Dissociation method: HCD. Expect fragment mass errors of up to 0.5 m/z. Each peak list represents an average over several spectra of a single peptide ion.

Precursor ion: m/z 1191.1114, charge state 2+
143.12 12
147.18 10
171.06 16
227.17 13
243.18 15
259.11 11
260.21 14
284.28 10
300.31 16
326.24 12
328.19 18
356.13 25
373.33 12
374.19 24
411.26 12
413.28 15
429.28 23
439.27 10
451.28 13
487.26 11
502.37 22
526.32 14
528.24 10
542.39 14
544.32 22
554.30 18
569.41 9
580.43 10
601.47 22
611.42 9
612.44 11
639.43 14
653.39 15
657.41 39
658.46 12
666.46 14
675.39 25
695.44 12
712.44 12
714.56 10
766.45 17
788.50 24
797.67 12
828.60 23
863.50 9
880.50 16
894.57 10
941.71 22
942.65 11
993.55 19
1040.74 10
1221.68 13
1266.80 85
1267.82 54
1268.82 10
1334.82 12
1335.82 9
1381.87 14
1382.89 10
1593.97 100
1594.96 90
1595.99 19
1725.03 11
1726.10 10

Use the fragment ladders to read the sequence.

In neutral form, the 2+ precursor at m/z 1191.1114 has a mass of 2380.208 Da.

y series, read from the C-terminus, beginning at water plus a proton (19.018):
y1 147.18: +128.16 = K/Q
y2 260.21: +113.03 = L/I
y3 373.33: +113.12 = L/I
y4 502.37: +129.04 = E
y5 601.47: +99.10 = V
y6 714.56: +113.09 = L/I
y7 828.60: +114.04 = N
y8 941.71: +113.11 = L/I
y9 1040.74: +99.03 = V
y11 1266.80: +226.06 = a gap, perhaps E + P, or L/I + L/I
y12 1381.87: +115.07 = D
y14 1593.97: +212.10 = a gap, perhaps D + P, or L/I + V
y15 1725.03: +131.06 = M
Last y ion to MH+: 656.19 = a gap of unknown composition

b ions, from the N-terminus, starting at a proton (1.007):
b2 171.06: +170.05 = a gap, perhaps A + V, or G + L/I
b3 284.28: +113.22 = L/I
b4 413.28: +129.00 = E
b5 542.39: +129.11 = E
b6 657.41: +115.02 = D
b7 788.50: +131.09 = M

What the steps support is {170.05}LEEDM{212.10}D{226.06}VLNLVELL(K/Q); they leave the rest open. Leu and Ile weigh the same, so both are written L.

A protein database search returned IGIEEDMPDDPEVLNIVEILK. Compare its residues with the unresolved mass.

IG accounts for the 170.05 gap (calc. 170.106).
PD accounts for the 212.10 gap (calc. 212.080).
PE accounts for the 226.06 gap (calc. 226.095).
Total: 2380.208 Da calculated, 2380.208 Da from the precursor.

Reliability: 0.99
Peak identities: 147.18 y1, 260.21 y2, 373.33 y3, 502.37 y4, 601.47 y5, 714.56 y6, 828.60 y7, 941.71 y8, 1040.74 y9, 1266.80 y11, 1381.87 y12, 1593.97 y14, 797.67 y14++, 1725.03 y15, 171.06 b2, 284.28 b3, 413.28 b4, 542.39 b5, 657.41 b6, 788.50 b7, 639.43 b6-H2O, 143.12 a2, 658.46 b6 isotope, 942.65 y8 isotope, 1267.82 y11 isotope, 1382.89 y12 isotope, 1594.96 y14 isotope, 1726.10 y15 isotope